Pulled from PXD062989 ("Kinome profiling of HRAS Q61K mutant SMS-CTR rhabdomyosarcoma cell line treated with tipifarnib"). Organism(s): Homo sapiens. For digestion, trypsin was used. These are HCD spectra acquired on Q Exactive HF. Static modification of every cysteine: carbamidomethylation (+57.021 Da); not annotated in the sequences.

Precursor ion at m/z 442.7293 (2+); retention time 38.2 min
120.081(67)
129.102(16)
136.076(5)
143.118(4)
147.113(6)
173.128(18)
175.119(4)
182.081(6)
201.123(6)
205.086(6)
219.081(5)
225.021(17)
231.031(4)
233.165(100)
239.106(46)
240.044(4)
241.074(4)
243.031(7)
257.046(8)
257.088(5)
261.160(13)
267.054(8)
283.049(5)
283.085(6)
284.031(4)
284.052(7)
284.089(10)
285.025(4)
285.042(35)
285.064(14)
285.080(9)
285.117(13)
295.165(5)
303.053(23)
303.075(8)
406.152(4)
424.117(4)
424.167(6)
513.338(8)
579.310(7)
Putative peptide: GTFGEVFK
Reliability: very low
What each peak is: {"147.113": "y1", "579.310": "y5", "129.102": "y1-H2O", "120.081": "imm F"}